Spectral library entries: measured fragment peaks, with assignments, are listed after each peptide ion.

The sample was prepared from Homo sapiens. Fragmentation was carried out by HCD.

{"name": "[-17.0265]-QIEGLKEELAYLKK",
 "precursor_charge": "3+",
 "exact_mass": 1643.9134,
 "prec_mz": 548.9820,
 "peak_list": [[1072.639, 9], [959.541, 17], [910.452, 37, "b_8"], [858.496, 14], [781.409, 15, "b_7"], [768.426, 10], [745.408, 32], [735.483, 9, "y_6"], [710.907, 17, "y_12++"], [701.902, 40, "y_12-H2O++"], [701.401, 29], [692.886, 7], [692.401, 8], [685.386, 10], [646.386, 38, "y_11++"], [630.387, 12], [622.393, 41, "y_5"], [606.328, 8], [567.911, 30], [565.912, 53], [561.334, 22, "y_9++"], [551.355, 32, "y_4"], [531.890, 19], [524.271, 13, "b_5"], [490.887, 48], [489.877, 9], [474.291, 11], [472.873, 8], [468.272, 11], [443.263, 11], [411.186, 14, "b_4"], [388.292, 17, "y_3"], [385.209, 10], [368.242, 9, "y_6++"], [361.207, 9], [354.166, 8, "b_3"], [330.174, 7], [311.700, 13, "y_5++"], [311.170, 8], [276.181, 8, "y_4++"], [275.208, 18, "y_2"], [272.125, 8], [246.181, 32], [242.186, 10, "int(LK)"], [235.108, 8, "int(AY)"], [226.119, 8], [225.124, 43, "b_2"], [201.124, 11], [197.129, 61, "a_2"], [187.071, 12, "int(EG)"], [173.129, 8], [171.113, 7, "int(GL)"], [147.113, 34, "y_1"], [143.118, 11, "int(GL-CO)"], [136.076, 28, "imm. Y"], [133.086, 16], [130.087, 11, "y_1-NH3"], [130.050, 10], [129.102, 100, "y_1-H2O"], [129.066, 12], [120.081, 34], [112.076, 13], [102.055, 50, "imm. E"], [101.071, 9, "imm. Q"]]}
How sure: 99%

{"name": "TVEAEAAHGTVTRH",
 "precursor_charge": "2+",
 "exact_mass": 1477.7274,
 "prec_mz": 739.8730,
 "peak_list": [[1278.620, 36, "y_12"], [1149.575, 30, "y_11"], [1078.541, 30, "y_10"], [1012.519, 5], [976.471, 11], [949.495, 51, "y_9"], [878.461, 54, "y_8"], [866.406, 5, "b_9"], [809.367, 22], [807.422, 74, "y_7"], [781.382, 5], [731.364, 55, "prec-NH3++"], [730.869, 33, "prec-H2O++"], [730.359, 16], [723.367, 9], [722.350, 10], [717.859, 13], [708.368, 13], [707.385, 83], [700.327, 11], [698.868, 11], [690.342, 9], [689.352, 11, "y_13++"], [682.995, 5], [678.850, 5], [675.338, 24], [672.334, 12], [671.349, 77], [670.363, 93, "y_6"], [662.335, 22, "b_13++"], [654.313, 12, "b_7-H2O"], [652.351, 12, "y_6-H2O"], [643.339, 10], [639.812, 62, "y_12++"], [631.308, 14, "y_12-NH3++"], [630.814, 17, "y_12-H2O++"], [613.339, 11, "y_5"], [612.328, 5], [601.289, 5, "b_6"], [583.274, 14, "b_6-H2O"], [575.293, 38, "y_11++"], [571.283, 18], [562.280, 5], [539.771, 5, "y_10++"], [533.306, 11], [512.298, 5, "y_4"], [512.235, 11, "b_5-H2O"], [475.253, 14, "y_9++"], [404.216, 16, "y_7++"], [401.205, 16, "b_4"], [330.167, 25, "b_3"], [330.129, 8, "int(EAE)"], [312.120, 5, "int(EAE-H2O)"], [301.187, 11], [258.146, 10, "int(GTV)"], [229.119, 4, "int(VE)"], [201.124, 61, "b_2"], [201.087, 10, "int(EA)"], [173.129, 100, "a_2"], [156.077, 24, "y_1"], [147.113, 15], [129.103, 16], [110.072, 18, "imm. H"], [101.071, 9]]}
How sure: 99%

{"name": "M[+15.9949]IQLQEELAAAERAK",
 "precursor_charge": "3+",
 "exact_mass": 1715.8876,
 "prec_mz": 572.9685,
 "peak_list": [[888.421, 19, "b_7"], [830.489, 10], [829.497, 16, "y_8"], [805.432, 35], [804.427, 16], [729.401, 25, "y_13++ isotope"], [728.894, 19, "y_13++"], [728.411, 10], [720.385, 30, "y_13-NH3++"], [719.885, 16, "y_13-H2O++"], [716.406, 58, "y_7"], [698.447, 75], [689.407, 19], [688.398, 16], [674.373, 13], [664.862, 26, "y_12++"], [645.370, 55, "y_6"], [608.321, 10, "y_11++"], [599.381, 75], [585.361, 14], [554.769, 14], [551.969, 13], [551.641, 11, "prec-CH4SO+++"], [502.270, 10, "b_4"], [471.295, 18], [450.274, 10], [389.186, 16, "b_3"], [375.205, 12], [358.707, 10, "y_7++"], [341.219, 11], [325.187, 12, "b_3-CH4SO"], [323.188, 16, "y_6++"], [261.127, 12, "b_2"], [260.196, 14], [258.147, 10], [244.165, 12], [242.151, 17], [241.082, 10], [233.132, 62, "a_2"], [215.139, 90], [212.104, 11], [200.139, 17, "y_2-H2O"], [199.181, 15], [197.129, 22, "b_2-CH4SO"], [187.144, 100], [185.166, 12], [183.149, 17], [183.113, 18], [177.103, 10], [169.134, 29], [159.113, 14], [157.133, 12], [157.043, 10], [155.118, 27], [155.028, 30], [147.113, 48, "y_1"], [143.118, 12], [141.103, 10], [136.075, 12], [130.087, 32, "y_1-NH3"], [129.103, 56, "y_1-H2O"], [120.081, 32], [102.055, 25, "imm. E"], [101.072, 28, "imm. Q"]]}
How sure: 99%

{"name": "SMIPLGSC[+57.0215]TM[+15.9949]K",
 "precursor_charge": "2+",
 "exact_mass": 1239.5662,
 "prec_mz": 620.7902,
 "peak_list": [[1022.501, 3, "y_9"], [978.569, 2], [958.498, 2, "y_9-CH4SO"], [909.417, 80, "y_8"], [891.407, 5, "y_8-H2O"], [865.486, 2], [845.419, 60, "y_8-CH4SO"], [827.409, 3], [812.364, 17, "y_7"], [781.321, 3], [763.309, 2], [752.393, 10], [748.367, 9, "y_7-CH4SO"], [717.323, 2], [700.395, 2], [699.374, 2], [699.280, 41, "y_6"], [698.384, 7], [681.267, 2, "y_6-H2O"], [642.256, 4, "y_5"], [635.282, 19, "y_6-CH4SO"], [617.268, 2], [616.272, 2, "int(PLGSC[+57.0215]T)"], [598.263, 2], [578.260, 2, "y_5-CH4SO"], [555.226, 3, "y_4"], [515.229, 2, "int(PLGSC[+57.0215])"], [511.754, 6, "y_9++"], [491.226, 2, "y_4-CH4SO"], [455.212, 67, "y_8++"], [446.207, 3, "y_8-H2O++"], [426.198, 2], [423.213, 18, "y_8-CH4SO++"], [419.224, 2], [395.195, 3, "y_3"], [393.249, 2], [375.203, 5], [355.197, 3, "int(PLGS)"], [337.188, 2], [332.164, 8, "b_3"], [297.120, 1], [294.148, 3, "y_2"], [287.142, 4], [268.166, 3, "int(PLG)"], [246.181, 2], [228.134, 4], [227.176, 3], [219.080, 100, "b_2"], [211.144, 16, "int(IP)"], [201.124, 2], [199.181, 8], [191.085, 61, "a_2"], [183.149, 33, "int(IP-CO)"], [173.129, 2], [147.113, 7, "y_1"], [143.118, 2], [143.082, 29], [136.076, 2], [130.086, 4, "y_1-NH3"], [129.102, 8, "y_1-H2O"], [120.081, 3], [110.072, 2], [104.053, 2, "imm. M"], [102.055, 2]]}
How sure: 99%